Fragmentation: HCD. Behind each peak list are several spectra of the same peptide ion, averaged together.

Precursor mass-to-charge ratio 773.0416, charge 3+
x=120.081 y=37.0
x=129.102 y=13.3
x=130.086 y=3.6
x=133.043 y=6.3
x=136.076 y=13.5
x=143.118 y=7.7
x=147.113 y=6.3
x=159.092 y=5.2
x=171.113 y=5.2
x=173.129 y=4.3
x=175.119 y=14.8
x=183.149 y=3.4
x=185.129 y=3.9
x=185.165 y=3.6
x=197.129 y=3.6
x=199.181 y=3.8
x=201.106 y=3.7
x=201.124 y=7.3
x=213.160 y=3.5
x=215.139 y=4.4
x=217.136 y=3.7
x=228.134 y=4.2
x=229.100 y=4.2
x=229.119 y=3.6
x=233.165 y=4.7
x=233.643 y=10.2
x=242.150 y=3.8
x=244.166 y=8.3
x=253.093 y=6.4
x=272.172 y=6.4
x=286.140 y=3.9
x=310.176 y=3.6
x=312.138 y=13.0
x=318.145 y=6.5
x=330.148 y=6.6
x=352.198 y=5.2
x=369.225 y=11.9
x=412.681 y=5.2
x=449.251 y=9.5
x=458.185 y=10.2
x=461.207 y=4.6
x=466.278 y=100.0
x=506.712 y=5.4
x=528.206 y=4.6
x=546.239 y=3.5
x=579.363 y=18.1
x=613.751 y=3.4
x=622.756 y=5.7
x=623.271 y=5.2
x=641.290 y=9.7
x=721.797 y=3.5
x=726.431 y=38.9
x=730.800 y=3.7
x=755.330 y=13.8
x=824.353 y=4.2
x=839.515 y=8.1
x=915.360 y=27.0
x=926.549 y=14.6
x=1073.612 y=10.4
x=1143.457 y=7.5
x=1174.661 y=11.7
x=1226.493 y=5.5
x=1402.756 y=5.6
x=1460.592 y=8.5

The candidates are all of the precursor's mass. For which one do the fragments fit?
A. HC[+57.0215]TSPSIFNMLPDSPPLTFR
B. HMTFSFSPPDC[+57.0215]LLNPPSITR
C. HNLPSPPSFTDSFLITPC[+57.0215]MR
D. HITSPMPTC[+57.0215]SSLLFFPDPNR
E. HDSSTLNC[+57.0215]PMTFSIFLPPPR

E, which is HDSSTLNC[+57.0215]PMTFSIFLPPPR.

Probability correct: 99%
Identified fragments: immonium F (120.081), immonium C(cam) (133.043), internal SI-CO (173.129), y1 (175.119), internal TL-H2O (197.129), internal PM-CO (201.106), internal SI (201.124), internal TL (215.139), internal LN (228.134), internal PM (229.100), y4(2+) (233.643), b2 (253.093), y2 (272.172), internal PMT-H2O (312.138), internal PMT (330.148), y3-NH3 (352.198), y3 (369.225), y4-NH3 (449.251), b8(2+) (458.185), y4 (466.278), b9(2+) (506.712), b5 (528.206), y5 (579.363), b11-H2O(2+) (613.751), b11(2+) (622.756), b6 (641.290), y6 (726.431), b13-H2O(2+) (730.800), b7 (755.330), y7 (839.515), b8 (915.360), y8 (926.549), y9 (1073.612), b10 (1143.457), y10 (1174.661), b11-H2O (1226.493), y12 (1402.756), b13-H2O (1460.592)